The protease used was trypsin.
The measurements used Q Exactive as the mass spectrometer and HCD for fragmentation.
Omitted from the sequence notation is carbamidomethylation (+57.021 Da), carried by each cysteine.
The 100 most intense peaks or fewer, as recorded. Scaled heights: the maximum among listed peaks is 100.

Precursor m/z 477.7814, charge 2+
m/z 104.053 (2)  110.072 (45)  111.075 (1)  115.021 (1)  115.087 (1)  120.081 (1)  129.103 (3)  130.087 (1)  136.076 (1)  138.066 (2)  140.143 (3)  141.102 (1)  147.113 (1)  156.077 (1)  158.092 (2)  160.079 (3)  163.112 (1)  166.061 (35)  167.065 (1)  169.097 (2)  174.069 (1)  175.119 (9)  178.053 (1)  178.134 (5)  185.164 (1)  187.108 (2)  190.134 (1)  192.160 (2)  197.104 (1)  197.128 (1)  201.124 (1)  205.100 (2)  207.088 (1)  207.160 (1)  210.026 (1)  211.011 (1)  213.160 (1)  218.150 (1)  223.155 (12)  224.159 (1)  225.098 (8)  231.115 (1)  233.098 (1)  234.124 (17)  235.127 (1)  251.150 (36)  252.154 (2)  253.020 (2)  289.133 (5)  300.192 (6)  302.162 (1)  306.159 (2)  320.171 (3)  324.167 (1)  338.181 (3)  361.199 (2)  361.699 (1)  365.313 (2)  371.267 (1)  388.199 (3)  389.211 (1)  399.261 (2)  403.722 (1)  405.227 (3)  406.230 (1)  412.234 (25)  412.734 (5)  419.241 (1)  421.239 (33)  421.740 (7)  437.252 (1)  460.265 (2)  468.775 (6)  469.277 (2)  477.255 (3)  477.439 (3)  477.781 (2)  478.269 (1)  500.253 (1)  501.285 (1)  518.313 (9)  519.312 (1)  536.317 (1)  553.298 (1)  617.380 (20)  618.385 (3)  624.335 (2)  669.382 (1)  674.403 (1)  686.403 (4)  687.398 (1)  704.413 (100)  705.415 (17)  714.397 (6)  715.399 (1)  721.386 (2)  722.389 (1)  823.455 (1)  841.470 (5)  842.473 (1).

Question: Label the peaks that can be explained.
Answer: 175.12 is y(1) +R | 306.16 is y(2) +M | 405.23 is y(3) +V | 518.31 is y(4) +L | 617.38 is y(5) +V | 704.41 is y(6) +S | 841.47 is y(7) +H | 421.24 is y(7)++ | 251.15 is b(2) +IH | 338.18 is b(3) +S | 437.25 is b(4) +V | 158.09 is y(1)-NH3 | 289.13 is y(2)-NH3 | 388.20 is y(3)-NH3 | 501.29 is y(4)-NH3 | 686.40 is y(6)-H2O | 823.46 is y(7)-H2O | 412.23 is y(7)-H2O++ | 320.17 is b(3)-H2O | 419.24 is b(4)-H2O | 223.16 is a(2) | 468.78 is precursor-H2O++ | 477.78 is precursor++ | 169.10 is int(SV-H2O) | 185.16 is int(VL-CO) | 187.11 is int(SV) | 197.10 is int(HS-CO) | 207.09 is int(HS-H2O) | 213.16 is int(VL) | 225.10 is int(HS) | 231.12 is int(VM) | 300.19 is int(SVL) | 324.17 is int(HSV) | 399.26 is int(SVLV) | 104.05 is Imm-M | 110.07 is Imm-H | 111.08 is Imm-H M+1 | 224.16 is a(2) M+1 | 252.15 is b(2) M+1 | 406.23 is y(3) M+1 | 412.73 is y(7)-H2O++ M+1 | 421.74 is y(7)++ M+1 | 469.28 is precursor-H2O++ M+1 | 519.31 is y(4) M+1 | 618.39 is y(5) M+1 | 705.42 is y(6) M+1 | 842.47 is y(7) M+1

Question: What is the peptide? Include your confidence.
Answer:
1. IHSVLVMR - 99%

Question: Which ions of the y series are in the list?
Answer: y1, y2, y3, y4, y5, y6 and y7.

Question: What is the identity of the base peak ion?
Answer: Ion: y(6). m/z: 704.413. Corresponds to the last 6 residues (SVLVMR), charge 1+.

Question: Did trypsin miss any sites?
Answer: Count: 0.

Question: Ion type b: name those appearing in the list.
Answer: b2, b3 and b4.